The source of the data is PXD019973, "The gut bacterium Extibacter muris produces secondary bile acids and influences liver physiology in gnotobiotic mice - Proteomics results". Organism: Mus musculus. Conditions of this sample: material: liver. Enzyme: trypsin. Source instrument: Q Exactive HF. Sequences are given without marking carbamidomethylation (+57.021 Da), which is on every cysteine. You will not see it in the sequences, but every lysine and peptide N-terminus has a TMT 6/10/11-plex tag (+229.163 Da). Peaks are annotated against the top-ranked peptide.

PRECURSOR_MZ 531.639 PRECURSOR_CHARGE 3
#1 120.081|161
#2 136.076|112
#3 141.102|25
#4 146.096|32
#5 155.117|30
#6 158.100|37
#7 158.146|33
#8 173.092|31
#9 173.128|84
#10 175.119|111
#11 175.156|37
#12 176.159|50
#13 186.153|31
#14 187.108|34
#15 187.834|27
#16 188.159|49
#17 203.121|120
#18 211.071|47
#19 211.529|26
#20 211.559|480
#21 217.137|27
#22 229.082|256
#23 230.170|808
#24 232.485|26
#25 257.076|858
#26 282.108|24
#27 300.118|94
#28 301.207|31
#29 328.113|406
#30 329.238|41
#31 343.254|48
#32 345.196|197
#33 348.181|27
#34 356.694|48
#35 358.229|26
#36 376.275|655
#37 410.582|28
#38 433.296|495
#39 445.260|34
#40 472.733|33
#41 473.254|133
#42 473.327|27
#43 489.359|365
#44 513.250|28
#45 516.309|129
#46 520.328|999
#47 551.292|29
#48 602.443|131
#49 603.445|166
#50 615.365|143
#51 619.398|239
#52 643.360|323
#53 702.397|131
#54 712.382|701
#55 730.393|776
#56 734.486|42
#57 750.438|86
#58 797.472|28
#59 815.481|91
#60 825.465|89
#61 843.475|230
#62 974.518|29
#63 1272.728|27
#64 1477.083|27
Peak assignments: 520.33 [y3] | 230.17 [cleaved tag] | 730.39 [b5] | 712.38 [b5-H2O] | 376.28 [y1] | 433.30 [y2] | 643.36 [b4] | 619.40 [y4] | 843.48 [b6] | 345.20 [b1] | 615.37 [a4] | 473.25 [b2] | 702.40 [a5] | 815.48 [a6] | 825.47 [b6-H2O] | 750.44 [y5] | 187.11 [internal VS] | 445.26 [a2] | 974.52 [b7] | 513.25 [b3-NH3]
Possible identities:
1. DQGLSIMVSGK (99%)
Modifications: only the fixed ones; Matched intensity: 58%; Source protein: Vigilin (Hdlbp, Q8VDJ3); Organism: Mus musculus; Neutral mass: 1591.895 Da